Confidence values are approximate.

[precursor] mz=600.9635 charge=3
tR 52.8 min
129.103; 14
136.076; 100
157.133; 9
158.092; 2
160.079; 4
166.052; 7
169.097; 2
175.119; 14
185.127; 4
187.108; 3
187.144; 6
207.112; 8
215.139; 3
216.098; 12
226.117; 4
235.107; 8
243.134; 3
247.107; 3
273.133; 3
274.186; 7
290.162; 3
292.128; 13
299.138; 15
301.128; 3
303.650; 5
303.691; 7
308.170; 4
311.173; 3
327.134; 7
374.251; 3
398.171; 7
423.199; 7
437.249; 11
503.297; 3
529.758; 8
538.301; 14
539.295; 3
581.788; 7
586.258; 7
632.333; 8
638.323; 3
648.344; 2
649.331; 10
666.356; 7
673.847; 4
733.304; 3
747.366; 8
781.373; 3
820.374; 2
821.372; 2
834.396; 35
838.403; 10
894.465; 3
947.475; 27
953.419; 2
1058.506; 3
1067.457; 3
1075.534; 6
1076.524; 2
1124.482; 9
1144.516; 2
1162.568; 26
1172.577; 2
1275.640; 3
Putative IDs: {"GAYYAISQLSDEEKAR": "99%"}
Modifications: none | Error: -0.2 ppm | Explained intensity: 64% | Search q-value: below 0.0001 | From protein: L-threonine dehydratase (ilvA, A0AAX1K1M0)
Fragment matches: {"136.076": "imm. Y", "157.133": "AI-28 internal", "158.092": "y1-17", "175.119": "y1", "185.127": "AI internal", "207.112": "AY-28 internal", "216.098": "SQ internal", "235.107": "AY internal", "292.128": "b3", "299.138": "YY-28 internal", "327.134": "YY internal", "374.251": "y3", "398.171": "AYY internal", "503.297": "y4", "529.758": "y9-17^2+", "581.788": "y10^2+", "632.333": "y5", "638.323": "y11^2+", "673.847": "y12^2+", "747.366": "y6", "834.396": "y7", "947.475": "y8", "1058.506": "y9-17", "1075.534": "y9", "1162.568": "y10", "1275.640": "y11"}

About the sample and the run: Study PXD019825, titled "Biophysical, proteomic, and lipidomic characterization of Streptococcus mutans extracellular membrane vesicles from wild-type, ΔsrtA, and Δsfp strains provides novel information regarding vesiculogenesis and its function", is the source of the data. Species sampled: Streptococcus mutans serotype C. Sample details: material: cytoplasmic membrane; medium: Terleckyj defined medium; genotype: wild type. Cleaved with trypsin. Mass spectrometer: Q Exactive HF.